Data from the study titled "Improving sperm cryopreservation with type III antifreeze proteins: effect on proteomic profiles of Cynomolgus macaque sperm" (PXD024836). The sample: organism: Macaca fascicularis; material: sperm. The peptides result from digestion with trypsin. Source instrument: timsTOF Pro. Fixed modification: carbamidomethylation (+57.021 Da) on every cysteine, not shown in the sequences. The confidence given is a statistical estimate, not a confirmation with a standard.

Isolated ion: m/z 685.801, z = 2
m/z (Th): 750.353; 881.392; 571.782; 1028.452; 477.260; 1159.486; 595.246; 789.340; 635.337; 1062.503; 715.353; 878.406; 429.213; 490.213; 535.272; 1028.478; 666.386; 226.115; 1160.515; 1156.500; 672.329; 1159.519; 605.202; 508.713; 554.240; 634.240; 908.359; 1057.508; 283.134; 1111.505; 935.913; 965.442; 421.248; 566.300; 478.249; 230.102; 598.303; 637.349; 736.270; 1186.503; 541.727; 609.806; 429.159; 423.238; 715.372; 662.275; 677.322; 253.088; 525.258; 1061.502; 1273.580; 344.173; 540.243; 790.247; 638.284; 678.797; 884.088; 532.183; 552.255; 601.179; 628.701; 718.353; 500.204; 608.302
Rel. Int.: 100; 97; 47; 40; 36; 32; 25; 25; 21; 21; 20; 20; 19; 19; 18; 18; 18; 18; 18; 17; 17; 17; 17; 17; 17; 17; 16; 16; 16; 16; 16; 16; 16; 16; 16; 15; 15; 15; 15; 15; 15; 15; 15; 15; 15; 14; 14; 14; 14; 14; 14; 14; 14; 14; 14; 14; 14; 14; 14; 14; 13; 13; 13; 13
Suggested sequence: PNMFMDSAGSVSK (prob. 99%)
Modified residues: none
Chemical formula: C57H91N15O20S2
Calculated monoisotopic mass: 1369.6006 Da
Share of listed intensity explained: 28%
Cleavages seen: 7 of 12
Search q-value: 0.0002
Observed mass: 1369.587 Da
Residues whose order the peaks leave open: S7-A8, G9-K13
Labelled peaks:
mz,ion
477.26,y5
490.21,b4
635.34,y7
736.27,b6
750.35,y8
881.39,y9
1028.48,y10
1159.52,y11
1160.52,y11 13C
1273.58,y12